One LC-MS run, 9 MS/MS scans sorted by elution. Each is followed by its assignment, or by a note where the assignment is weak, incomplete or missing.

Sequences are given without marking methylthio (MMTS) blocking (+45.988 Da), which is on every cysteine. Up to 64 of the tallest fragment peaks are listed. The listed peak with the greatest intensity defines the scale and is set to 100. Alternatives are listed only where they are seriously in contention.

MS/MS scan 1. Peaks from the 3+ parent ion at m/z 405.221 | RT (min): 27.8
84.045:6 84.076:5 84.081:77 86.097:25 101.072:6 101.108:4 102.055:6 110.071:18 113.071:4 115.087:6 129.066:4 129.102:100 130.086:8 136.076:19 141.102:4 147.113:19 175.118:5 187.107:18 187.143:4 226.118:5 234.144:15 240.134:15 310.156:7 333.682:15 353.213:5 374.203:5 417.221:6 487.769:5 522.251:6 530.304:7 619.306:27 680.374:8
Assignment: [-17.0265]-QKLNKPSSNSK [0.99]
Backbone bonds with an ion: 7 of 10; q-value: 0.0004; Protein match: Endoplasmic reticulum transmembrane protein 1 (YET1, P35723); Location: 141-151
Interpreted peaks:
y(1)	147.113
y(2)	234.144
y(5)	522.251
y(6)	619.306
y(6) 2+	310.156
y(7) 2+	374.203
y(9) 2+	487.769
b(2)	240.134
b(3)	353.213
y(1)-H2O	129.102
y(1)-NH3	130.086
a(1)	84.045
K-NH3 immonium	84.081
L/I immonium	86.097
Q immonium	101.072
K immonium	101.108

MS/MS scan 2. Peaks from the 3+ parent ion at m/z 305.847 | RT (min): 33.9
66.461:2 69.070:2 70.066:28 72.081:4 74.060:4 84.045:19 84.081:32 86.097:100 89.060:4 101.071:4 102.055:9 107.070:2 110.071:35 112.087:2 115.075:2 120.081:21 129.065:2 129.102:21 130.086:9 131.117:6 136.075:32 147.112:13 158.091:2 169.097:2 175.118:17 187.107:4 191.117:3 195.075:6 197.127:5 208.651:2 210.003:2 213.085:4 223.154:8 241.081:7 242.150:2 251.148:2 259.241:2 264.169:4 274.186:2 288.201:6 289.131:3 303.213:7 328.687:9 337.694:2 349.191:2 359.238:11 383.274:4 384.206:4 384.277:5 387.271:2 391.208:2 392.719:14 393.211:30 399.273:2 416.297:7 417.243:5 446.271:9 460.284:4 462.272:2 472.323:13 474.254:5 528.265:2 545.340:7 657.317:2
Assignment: LQEELRK [0.55]; or QELERLK [0.30]; or LQEELKR [0.05]
Interpreted peaks, taking the likeliest candidate:
y(1)	147.112
y(1) 2+	74.060
y(2)	303.213
y(3)	416.297
y(3) 2+	208.651
y(4)	545.340
y(5) 2+	337.694
b(2)	242.150
y(1)-H2O	129.102
y(1)-NH3	130.086
y(3)-NH3	399.273
y(4)-H2O 2+	264.169
y(5)-H2O 2+	328.687
y(6)-H2O 2+	392.719
y(6)-NH3 2+	393.211
E-H2O immonium	84.045
K-NH3 immonium	84.081
L/I immonium	86.097
Q immonium	101.071
E immonium	102.055
R-NH3 immonium	112.087

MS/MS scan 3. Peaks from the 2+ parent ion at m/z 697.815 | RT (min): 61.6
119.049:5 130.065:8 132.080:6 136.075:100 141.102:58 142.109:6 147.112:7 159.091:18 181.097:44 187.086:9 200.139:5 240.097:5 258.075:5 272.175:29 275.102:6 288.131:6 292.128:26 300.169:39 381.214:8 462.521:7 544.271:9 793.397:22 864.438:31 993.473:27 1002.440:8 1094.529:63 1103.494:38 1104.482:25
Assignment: YQTTNENYSFK [0.99]
Backbone bonds with an ion: 5 of 10; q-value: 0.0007; Protein match: Uncharacterized protein YGR122W (YGR122W, P53272); Location: 343-353
Interpreted peaks:
y(1)	147.112
y(3)	381.214
y(4)	544.271
y(8)	1002.440
y(9)	1103.494
b(2)	292.128
b(2)-NH3	275.102
Y immonium	136.075

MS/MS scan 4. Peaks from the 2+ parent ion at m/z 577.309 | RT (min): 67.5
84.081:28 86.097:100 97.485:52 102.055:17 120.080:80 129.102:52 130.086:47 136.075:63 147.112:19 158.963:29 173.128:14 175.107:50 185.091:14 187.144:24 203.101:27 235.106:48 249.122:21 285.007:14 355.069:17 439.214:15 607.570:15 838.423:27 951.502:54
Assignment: TTLGTQIYEK [0.90]
Backbone bonds with an ion: 4 of 9; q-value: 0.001; Protein match: Phosphatidylinositol 4,5-bisphosphate 5-phosphatase INP51 (INP51, P40559); Location: 833-842
Interpreted peaks:
y(1)	147.112
y(3)	439.214
y(7)	838.423
y(8)	951.502
b(2)	203.101
y(1)-H2O	129.102
y(1)-NH3	130.086
b(2)-H2O	185.091
a(2)	175.107
K-NH3 immonium	84.081
L/I immonium	86.097
E immonium	102.055
Y immonium	136.075

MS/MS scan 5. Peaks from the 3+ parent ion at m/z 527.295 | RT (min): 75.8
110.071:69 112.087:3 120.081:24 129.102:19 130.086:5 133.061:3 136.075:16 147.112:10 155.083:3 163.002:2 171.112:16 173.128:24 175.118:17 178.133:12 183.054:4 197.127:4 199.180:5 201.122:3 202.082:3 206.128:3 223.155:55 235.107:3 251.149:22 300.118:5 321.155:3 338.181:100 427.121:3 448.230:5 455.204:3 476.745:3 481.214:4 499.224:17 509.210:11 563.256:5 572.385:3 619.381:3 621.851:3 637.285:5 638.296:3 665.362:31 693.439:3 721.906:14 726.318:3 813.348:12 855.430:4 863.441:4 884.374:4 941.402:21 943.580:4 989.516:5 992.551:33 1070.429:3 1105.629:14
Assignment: HIALRPGVVPSDYR [0.90]
Backbone bonds with an ion: 5 of 13; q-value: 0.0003; Protein match: SED5-binding protein 2 (SFB2, P53953); Location: 676-689
Interpreted peaks:
y(1)	175.118
y(2)	338.181
y(12) 2+	665.362
y(13) 2+	721.906
b(2)	251.149
b(9)	943.580
b(12) 2+	621.851
y(2)-NH3	321.155
a(2)	223.155
internal PG	155.083
internal VP	197.127
internal PSD	300.118
H immonium	110.071
R-NH3 immonium	112.087
Y immonium	136.075

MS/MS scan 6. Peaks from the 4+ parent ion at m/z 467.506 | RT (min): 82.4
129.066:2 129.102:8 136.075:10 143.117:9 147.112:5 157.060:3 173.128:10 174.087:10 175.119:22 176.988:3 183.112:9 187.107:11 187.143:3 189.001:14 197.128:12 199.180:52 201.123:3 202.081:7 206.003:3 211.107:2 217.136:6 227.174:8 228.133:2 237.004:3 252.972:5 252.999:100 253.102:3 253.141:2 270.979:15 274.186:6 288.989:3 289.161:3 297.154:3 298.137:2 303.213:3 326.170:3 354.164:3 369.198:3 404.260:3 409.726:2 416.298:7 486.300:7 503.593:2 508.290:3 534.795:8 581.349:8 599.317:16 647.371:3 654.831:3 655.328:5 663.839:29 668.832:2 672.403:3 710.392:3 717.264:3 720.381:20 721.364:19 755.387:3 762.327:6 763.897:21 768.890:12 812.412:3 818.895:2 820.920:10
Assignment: LINSLEEHLREETKR [0.99]
Backbone bonds with an ion: 10 of 14; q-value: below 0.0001; Protein match: Clathrin coat assembly protein AP180B (YAP1802, P53309); Location: 255-269
Interpreted peaks:
y(1)	175.119
y(2)	303.213
y(3)	404.260
y(6) 2+	409.726
y(8) 2+	534.795
y(9) 2+	599.317
y(10) 2+	663.839
y(11) 2+	720.381
y(12) 2+	763.897
y(13) 2+	820.920
b(2)	227.174
y(10)-H2O 2+	654.831
y(10)-NH3 2+	655.328
y(12)-NH3 2+	755.387
y(13)-NH3 2+	812.412
a(2)	199.180

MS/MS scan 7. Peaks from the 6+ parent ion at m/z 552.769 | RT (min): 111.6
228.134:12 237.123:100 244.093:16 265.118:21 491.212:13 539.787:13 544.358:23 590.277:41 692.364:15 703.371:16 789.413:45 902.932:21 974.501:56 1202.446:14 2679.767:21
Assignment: TYEPVLNEDDLAFGGEANKHHWEDLQKR [0.90]
Backbone bonds with an ion: 7 of 27; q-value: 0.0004; Protein match: 26S proteasome regulatory subunit RPN5 (RPN5, Q12250); Location: 317-344
Interpreted peaks:
y(4)	544.358
y(7)	974.501
y(15) 2+	902.932
b(2)	265.118
b(4)	491.212
b(5)	590.277
b(6)	703.371
a(2)	237.123
internal LN	228.134
internal NE	244.093

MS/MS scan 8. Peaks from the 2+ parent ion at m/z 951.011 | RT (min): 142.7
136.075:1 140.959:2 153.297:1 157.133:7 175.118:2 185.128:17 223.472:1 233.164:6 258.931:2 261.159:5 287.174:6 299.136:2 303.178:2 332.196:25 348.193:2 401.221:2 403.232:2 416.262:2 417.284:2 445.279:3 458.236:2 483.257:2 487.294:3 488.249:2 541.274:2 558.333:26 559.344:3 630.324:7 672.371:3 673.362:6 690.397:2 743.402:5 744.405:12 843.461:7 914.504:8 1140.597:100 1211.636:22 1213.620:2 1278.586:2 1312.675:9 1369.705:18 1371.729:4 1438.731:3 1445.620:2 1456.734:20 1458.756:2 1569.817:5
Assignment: AIFLSGTAPEAVADAALQR [0.99]
Backbone bonds with an ion: 16 of 18; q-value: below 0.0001
Interpreted peaks:
y(1)	175.118
y(2)	303.178
y(3)	416.262
y(4)	487.294
y(5)	558.333
y(6)	673.362
y(7)	744.405
y(8)	843.461
y(9)	914.504
y(11)	1140.597
y(12)	1211.636
y(13)	1312.675
y(14)	1369.705
y(15)	1456.734
y(16)	1569.817
b(2)	185.128
b(3)	332.196
b(4)	445.279
y(15)-H2O	1438.731
b(7)-H2O	672.371
b(8)-H2O	743.402
a(2)	157.133
a(4)	417.284
internal IF-CO	233.164
internal IF	261.159
internal FLS	348.193

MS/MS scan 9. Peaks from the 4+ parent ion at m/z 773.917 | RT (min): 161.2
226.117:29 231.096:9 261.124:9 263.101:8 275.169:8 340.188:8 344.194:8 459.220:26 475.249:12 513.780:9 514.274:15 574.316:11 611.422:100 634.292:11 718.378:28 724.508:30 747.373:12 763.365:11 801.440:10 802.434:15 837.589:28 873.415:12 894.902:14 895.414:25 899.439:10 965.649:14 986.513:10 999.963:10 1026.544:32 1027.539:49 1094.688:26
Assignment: NKDSLVSNPHEIYGSM[+15.9949]PLEQLIPIILR [0.60]
Interpreted peaks:
y(5)	611.422
y(6)	724.508
y(7)	837.589
y(8)	965.649
y(9)	1094.688
b(2)-NH3	226.117
internal PLE	340.188

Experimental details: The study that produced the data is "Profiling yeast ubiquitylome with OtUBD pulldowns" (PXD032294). The sample material stems from Saccharomyces cerevisiae. Digestion was done with trypsin. MS instrument: Q Exactive.